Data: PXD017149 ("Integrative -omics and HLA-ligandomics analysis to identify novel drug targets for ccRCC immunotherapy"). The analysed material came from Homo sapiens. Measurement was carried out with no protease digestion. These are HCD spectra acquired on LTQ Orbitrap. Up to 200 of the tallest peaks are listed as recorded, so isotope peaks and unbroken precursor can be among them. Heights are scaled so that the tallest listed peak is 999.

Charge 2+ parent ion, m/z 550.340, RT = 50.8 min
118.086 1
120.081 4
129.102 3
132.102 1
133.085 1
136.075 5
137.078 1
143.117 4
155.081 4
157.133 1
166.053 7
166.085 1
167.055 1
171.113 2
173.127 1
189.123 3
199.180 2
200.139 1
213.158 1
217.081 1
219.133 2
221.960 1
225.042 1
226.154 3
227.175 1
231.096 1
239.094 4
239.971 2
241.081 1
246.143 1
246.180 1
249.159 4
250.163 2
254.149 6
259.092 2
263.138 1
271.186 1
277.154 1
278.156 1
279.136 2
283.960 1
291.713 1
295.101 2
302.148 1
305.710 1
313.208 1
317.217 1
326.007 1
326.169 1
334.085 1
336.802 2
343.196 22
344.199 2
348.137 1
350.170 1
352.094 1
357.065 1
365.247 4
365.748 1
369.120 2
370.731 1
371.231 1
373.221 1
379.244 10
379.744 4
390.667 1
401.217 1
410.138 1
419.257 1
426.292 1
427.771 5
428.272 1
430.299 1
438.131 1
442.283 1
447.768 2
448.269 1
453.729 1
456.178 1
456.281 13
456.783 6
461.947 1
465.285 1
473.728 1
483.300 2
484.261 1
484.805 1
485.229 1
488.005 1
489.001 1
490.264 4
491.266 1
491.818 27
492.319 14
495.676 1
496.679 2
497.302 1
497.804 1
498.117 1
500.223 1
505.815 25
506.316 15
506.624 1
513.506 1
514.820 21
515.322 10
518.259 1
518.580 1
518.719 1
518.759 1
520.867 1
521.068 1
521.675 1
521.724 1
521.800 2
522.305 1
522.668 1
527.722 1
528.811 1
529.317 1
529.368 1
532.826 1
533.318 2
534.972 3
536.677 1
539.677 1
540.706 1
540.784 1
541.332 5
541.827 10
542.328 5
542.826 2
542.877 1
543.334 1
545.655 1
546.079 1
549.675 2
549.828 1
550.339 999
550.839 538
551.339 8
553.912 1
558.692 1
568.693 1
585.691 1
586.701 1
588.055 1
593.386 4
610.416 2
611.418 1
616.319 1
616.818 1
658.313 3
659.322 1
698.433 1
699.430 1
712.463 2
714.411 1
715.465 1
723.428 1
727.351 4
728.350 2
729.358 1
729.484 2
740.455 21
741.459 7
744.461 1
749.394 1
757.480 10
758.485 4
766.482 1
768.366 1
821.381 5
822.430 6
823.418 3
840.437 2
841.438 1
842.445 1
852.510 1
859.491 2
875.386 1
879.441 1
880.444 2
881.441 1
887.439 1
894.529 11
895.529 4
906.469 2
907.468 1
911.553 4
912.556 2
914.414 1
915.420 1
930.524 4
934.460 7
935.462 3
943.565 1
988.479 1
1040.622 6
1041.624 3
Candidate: RRLALFPGVA
Est. probability: 0.99
Modifications: none
Molecular formula: C51H86N16O11
Bond coverage: 8 of 9
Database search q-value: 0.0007
From protein: Protein disulfide-isomerase A3 (PDIA3, P30101)
Residues: 4-13
Observed mass: 1098.665 Da
Order not shown by the fragments: A4-L5
Annotation: [(120.08, "Imm-F"), (155.08, "internal PG"), (189.12, "y2"), (246.14, "y3"), (254.15, "internal PGV"), (302.15, "internal FPG"), (305.71, "b5++"), (313.21, "b2"), (343.20, "y4"), (344.20, "y4 M+1"), (370.73, "b6-NH3++"), (371.23, "b6-NH3++ M+1"), (379.24, "b6++"), (379.74, "b6++ M+1"), (401.22, "internal FPGV"), (419.26, "b7-NH3++"), (426.29, "b3"), (427.77, "b7++"), (428.27, "b7++ M+1"), (447.77, "b8-NH3++"), (448.27, "b8-NH3++ M+1"), (456.28, "b8++"), (456.78, "b8++ M+1"), (490.26, "y5"), (491.27, "y5 M+1"), (497.30, "b9-NH3++"), (497.80, "b9-NH3++ M+1"), (505.82, "b9++"), (506.32, "b9++ M+1"), (541.33, "precursor-H2O++"), (541.83, "precursor-NH3++"), (542.33, "precursor-NH3++ M+1"), (542.83, "precursor-NH3++ M+2"), (550.34, "precursor++"), (550.84, "precursor++ M+1"), (551.34, "precursor++ M+2"), (593.39, "b5-NH3"), (610.42, "b5"), (611.42, "b5 M+1"), (729.48, "a6"), (740.46, "b6-NH3"), (741.46, "b6-NH3 M+1"), (757.48, "b6"), (758.49, "b6 M+1"), (894.53, "b8-NH3"), (895.53, "b8-NH3 M+1"), (911.55, "b8"), (912.56, "b8 M+1"), (943.57, "y9")]
Likely co-fragmented peptide: GLADNTVIAKV (2+, m/z 550.82): y1 118.09, b2 171.11, y2 246.18, y3 317.22, y4 430.30, y5 529.37, y7 744.46, y8 859.49, y9 930.52